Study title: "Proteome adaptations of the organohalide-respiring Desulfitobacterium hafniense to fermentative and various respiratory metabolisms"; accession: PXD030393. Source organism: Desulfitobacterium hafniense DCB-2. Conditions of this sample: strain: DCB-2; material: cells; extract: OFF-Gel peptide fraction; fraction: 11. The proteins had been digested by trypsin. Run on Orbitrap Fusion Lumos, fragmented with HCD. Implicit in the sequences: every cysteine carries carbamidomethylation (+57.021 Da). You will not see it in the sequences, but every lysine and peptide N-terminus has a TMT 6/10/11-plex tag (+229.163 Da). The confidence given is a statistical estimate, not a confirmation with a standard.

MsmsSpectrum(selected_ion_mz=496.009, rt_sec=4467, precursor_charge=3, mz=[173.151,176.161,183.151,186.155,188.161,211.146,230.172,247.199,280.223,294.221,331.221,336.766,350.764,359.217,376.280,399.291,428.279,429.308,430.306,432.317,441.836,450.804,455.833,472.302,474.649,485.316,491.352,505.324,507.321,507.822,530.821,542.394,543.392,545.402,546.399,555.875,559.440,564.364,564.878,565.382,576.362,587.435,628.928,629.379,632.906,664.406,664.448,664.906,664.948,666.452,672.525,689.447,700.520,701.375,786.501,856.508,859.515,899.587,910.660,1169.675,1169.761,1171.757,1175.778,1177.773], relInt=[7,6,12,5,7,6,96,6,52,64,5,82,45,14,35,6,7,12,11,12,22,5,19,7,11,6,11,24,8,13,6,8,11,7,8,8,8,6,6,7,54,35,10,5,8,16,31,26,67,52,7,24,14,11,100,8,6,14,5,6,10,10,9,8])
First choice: KIPLAEK - confident, 99%
Elemental formula: C61[13C]12H127N12[15N]3O16 | Intensity explained: 46% | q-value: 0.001 | Protein: Putative PAS/PAC sensor protein (Dhaf_4433, B8FVN6) | Taxon: Desulfitobacterium hafniense
Peak identities:
ion	m/z
y5	786.501
cleaved tag	230.172
b1++	294.221
y3	576.362
b2++	350.764
b1	587.435
y1	376.280
y2	505.324
y4	689.447
b4++	455.833
b2	700.520
y6	899.587
b5++	491.352
b6++	555.875
a1	559.440
a2	672.525
b3++	399.291
b4	910.660